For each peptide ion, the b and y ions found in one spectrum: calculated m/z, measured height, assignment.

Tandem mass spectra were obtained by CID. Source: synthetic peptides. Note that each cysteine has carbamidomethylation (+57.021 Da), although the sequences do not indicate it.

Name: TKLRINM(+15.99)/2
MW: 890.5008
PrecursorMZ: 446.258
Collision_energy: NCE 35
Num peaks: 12
166.053 7 y1
230.150 19 b2
280.096 6 y2
343.234 7 b3
363.735 8 b6++
393.180 26 y3
395.734 14 y6++
499.335 6 b4
549.281 20 y4
612.419 11 b5
662.365 100 y5
726.462 15 b6

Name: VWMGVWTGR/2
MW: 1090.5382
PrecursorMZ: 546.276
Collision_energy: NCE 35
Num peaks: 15
232.140 3 y2
286.155 58 b2
333.188 9 y3
403.703 3 y7++
417.195 12 b3
474.217 8 b4
496.742 12 y8++
519.267 46 y4
573.285 24 b5
618.336 7 y5
675.357 54 y6
759.365 6 b6
806.398 100 y7
860.412 3 b7
992.477 1 y8

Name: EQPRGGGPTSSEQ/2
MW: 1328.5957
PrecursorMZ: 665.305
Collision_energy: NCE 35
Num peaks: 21
258.108 12 b2
276.119 5 y2
363.151 10 y3
450.183 9 y4
488.228 2 y10++
511.262 3 b4
527.749 6 b11++
536.755 100 y11++
568.284 1 b5
592.271 18 b12++
625.305 5 b6
648.284 22 y6
682.327 3 b7
705.305 7 y7
762.326 2 y8
819.348 9 y9
880.427 7 b9
967.459 7 b10
1054.491 6 b11
1072.502 34 y11
1183.534 12 b12

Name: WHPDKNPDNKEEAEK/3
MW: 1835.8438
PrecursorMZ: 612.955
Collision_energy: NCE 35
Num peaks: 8
324.146 23 b2
424.211 3 y7++
530.251 2 y9++
651.320 6 y11++
757.360 100 y13++
845.876 2 b14++
847.416 3 y7
1059.495 2 y9

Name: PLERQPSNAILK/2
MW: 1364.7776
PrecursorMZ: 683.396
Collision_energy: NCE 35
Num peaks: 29
211.144 1 b2
260.197 25 y2
340.187 7 b3
371.727 3 y7++
373.281 10 y3
404.719 8 b7++
435.756 2 y8++
444.318 6 y4
461.741 15 b8++
496.288 17 b4
497.259 100 b9++
513.806 15 y9++
553.801 37 b10++
558.361 3 y5
578.328 8 y10++
610.343 23 b11++
624.346 21 b5
634.870 8 y11++
645.393 3 y6
721.399 4 b6
742.446 17 y7
808.431 7 b7
870.504 4 y8
922.474 8 b8
993.511 45 b9
1026.605 6 y9
1106.595 89 b10
1155.648 3 y10
1219.679 47 b11

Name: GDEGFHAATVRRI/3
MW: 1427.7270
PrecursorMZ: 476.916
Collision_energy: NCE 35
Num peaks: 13
173.056 4 b2
302.098 6 b3
322.714 1 y5++
357.646 2 b7++
358.232 3 y6++
359.120 2 b4
393.751 18 y7++
462.280 24 y8++
535.815 18 y9++
564.325 100 y10++
628.847 16 y11++
643.247 2 b6
649.323 2 b12++

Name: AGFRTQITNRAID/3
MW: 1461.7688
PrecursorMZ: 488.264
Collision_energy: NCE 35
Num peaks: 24
247.129 5 y2
276.134 2 b3
318.166 2 y3
331.174 14 b6++
345.182 15 y6++
387.716 33 b7++
401.725 10 y7++
432.235 24 b4
438.240 42 b8++
465.754 3 y8++
474.267 8 y4
516.278 2 y9++
533.283 2 b5
573.312 12 b10++
588.310 31 y5
594.328 9 y10++
608.831 59 b11++
661.342 19 b6
665.373 100 b12++
667.862 28 y11++
689.358 62 y6
696.373 15 y12++
774.426 10 b7
802.442 10 y7

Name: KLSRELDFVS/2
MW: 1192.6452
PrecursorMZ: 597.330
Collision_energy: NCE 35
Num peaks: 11
421.740 5 b7++
485.319 2 b4
495.274 19 b8++
544.809 100 b9++
580.298 2 y5
614.362 1 b5
727.446 4 b6
842.473 10 b7
952.473 4 y8
989.541 6 b8
1065.557 5 y9

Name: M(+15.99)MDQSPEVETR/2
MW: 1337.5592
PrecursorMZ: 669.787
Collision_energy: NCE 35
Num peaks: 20
276.167 18 y2
279.083 7 b2
365.690 3 y6++
394.110 9 b3
405.209 29 y3
504.278 16 y4
522.169 15 b4
596.269 6 y10++
609.201 36 b5
633.320 7 y5
706.253 1 b6
730.373 100 y6
817.405 35 y7
835.296 5 b7
934.365 11 b8
945.464 24 y8
1060.491 27 y9
1063.407 7 b9
1164.455 3 b10
1191.531 3 y10

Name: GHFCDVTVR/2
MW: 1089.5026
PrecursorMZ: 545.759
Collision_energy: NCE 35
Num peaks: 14
175.119 2 y1
195.088 34 b2
342.156 20 b3
375.235 6 y3
474.303 18 y4
502.187 3 b4
517.248 11 y8++
589.330 8 y5
617.214 12 b5
716.282 6 b6
749.361 43 y6
817.330 2 b7
896.429 100 y7
916.398 5 b8